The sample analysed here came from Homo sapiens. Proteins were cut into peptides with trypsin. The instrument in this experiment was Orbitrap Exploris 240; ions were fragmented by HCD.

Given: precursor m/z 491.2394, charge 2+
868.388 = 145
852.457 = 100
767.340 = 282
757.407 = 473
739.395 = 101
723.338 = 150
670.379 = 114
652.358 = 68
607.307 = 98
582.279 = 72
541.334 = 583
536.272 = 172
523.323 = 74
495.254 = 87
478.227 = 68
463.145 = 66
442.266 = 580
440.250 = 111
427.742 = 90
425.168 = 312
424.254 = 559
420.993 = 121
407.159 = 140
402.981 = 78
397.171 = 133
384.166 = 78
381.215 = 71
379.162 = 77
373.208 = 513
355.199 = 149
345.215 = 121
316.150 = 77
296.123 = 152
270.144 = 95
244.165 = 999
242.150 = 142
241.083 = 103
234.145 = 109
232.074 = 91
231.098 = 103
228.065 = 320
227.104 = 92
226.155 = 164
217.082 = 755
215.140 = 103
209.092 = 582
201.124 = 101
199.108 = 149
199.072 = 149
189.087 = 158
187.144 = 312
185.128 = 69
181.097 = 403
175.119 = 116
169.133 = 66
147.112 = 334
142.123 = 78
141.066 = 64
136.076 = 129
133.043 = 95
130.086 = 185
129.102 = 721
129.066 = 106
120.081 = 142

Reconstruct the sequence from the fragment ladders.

A precursor at m/z 491.2394 with charge 2+ means a neutral mass of 980.464 Da.

y series from the C-terminal end, starting value H2O + H+ (19.018):
y1 147.112: +128.094 = K
y3 373.208: +226.096 = a gap that could be E + P
y4 536.272: +163.064 = Y
y5 607.307: +71.035 = A
y6 767.340: +160.033 = C(+57.02)
y7 868.388: +101.048 = T
Going from the last y ion to the whole peptide (MH+): 113.08 = L/I

What the steps support is LTC[Carbamidomethyl]AY<gap 226.096>K; they leave the rest open. L = Leu or Ile.

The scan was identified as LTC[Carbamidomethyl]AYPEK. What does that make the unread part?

- PE: calculated 226.095, observed 226.096
The peptide's calculated mass is 980.464 Da.

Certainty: 95%
Peak assignments: {"129.102": "y_1-H2O", "373.208": "y_3", "147.112": "y_1", "187.144": "a_2", "767.340": "y_6", "130.086": "y_1-NH3", "536.272": "y_4", "355.199": "y_3-H2O", "868.388": "y_7", "136.076": "Y immonium", "215.140": "b_2", "607.307": "y_5", "133.043": "C(cam) immonium"}